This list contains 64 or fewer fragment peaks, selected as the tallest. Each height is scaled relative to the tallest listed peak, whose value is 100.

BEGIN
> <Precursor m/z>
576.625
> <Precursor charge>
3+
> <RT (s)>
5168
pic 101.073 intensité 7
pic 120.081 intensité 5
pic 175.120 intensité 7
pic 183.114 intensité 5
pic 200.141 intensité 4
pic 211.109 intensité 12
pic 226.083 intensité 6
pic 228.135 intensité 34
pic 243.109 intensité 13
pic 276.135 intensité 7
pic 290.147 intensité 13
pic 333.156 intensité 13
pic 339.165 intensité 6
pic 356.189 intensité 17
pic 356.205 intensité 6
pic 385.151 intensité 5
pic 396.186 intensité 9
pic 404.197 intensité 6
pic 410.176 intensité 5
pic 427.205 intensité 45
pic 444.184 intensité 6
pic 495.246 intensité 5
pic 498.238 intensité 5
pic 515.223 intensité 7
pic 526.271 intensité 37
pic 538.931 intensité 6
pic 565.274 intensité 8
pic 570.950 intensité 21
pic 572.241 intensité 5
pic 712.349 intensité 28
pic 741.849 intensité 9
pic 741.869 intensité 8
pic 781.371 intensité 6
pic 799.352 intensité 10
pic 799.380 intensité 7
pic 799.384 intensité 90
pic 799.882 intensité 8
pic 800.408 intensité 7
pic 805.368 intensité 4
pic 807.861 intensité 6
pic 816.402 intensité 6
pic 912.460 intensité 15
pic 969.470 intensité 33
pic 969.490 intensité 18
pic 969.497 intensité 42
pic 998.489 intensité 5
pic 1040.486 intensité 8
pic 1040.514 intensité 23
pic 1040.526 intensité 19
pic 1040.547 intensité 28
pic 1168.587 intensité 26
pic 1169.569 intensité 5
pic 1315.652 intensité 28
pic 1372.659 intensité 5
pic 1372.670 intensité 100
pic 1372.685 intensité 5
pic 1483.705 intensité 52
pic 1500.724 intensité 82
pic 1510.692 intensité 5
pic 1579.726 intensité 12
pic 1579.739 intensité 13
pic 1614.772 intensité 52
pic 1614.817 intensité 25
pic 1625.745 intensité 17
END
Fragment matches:
ion	m/z
y1	175.120
y2	290.147
y3	427.205
y4	526.271
y5	712.349
y6	799.384
y7	912.460
y8	969.490
y9	1040.526
y10	1168.587
y11	1315.652
y12	1372.670
y13	1500.724
y14	1614.772
y14+++	538.931
b2	228.135
b3	356.189
b8	816.402
y3-NH3	410.176
y6-H2O	781.371
y13-NH3	1483.705
y13-H2O++	741.869
b2-NH3	211.109
b3-NH3	339.165
b4-NH3	396.186
b8-NH3	799.380
b10-H2O	998.489
a2	200.141
precursor-NH3+++	570.950
int(NQ)	243.109
int(FQ)	276.135
int(QGF)	333.156
immonium F	120.081
Proposed peptide: INQGFQAGLSWVHDR
Assignment confidence: high, 99%
Modified residues: none
Elemental formula: C77H114N24O22
Share of listed intensity explained: 70%
Protein: DM9 domain-containing protein (D915_003994, A0A4E0R8Y4)
Position in protein: 36-50
Protein's organism: Fasciola hepatica
Neutral mass: 1726.853 Da
Stretches of unproven order: none

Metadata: Organism of origin: Fasciola hepatica. Recorded for this sample: material: extracellular vesicles from excretory-secretory products; time: adult stage, 5 h culture; extract: gravity flow dialysis isolation. Digestion protease: trypsin.